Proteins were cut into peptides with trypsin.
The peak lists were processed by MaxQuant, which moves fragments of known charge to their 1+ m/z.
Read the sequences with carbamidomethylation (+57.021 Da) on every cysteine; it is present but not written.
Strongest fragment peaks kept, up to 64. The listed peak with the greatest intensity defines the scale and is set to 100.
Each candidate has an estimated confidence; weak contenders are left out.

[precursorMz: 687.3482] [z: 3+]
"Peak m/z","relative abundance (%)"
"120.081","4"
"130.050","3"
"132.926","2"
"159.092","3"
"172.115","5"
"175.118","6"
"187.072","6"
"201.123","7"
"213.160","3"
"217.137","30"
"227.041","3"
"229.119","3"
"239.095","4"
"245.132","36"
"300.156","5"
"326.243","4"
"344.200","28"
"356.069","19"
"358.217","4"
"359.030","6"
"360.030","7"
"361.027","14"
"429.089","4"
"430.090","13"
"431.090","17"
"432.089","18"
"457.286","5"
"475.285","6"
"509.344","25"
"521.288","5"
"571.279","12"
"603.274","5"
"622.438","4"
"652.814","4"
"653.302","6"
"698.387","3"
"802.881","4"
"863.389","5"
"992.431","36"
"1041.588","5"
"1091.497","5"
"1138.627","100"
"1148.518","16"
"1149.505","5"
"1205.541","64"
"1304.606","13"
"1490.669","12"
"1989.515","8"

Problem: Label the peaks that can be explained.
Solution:
ion	m/z
y1	175.118
int. GE	187.072
int. EV-CO	201.123
int. LV	213.160
a2	217.137
int. EV	229.119
b2	245.132
int. LGE	300.156
int. LVL	326.243
b3	344.200
b4	457.286
y4	571.279
y10++	603.274
y11++	652.814
y6	863.389
y7	992.431
y8	1091.497
y9	1148.518
y10	1205.541
y11	1304.606
y13	1490.669

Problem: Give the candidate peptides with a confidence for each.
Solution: MLVLLGEVGGVEEYHVCR [almost certain, 99%]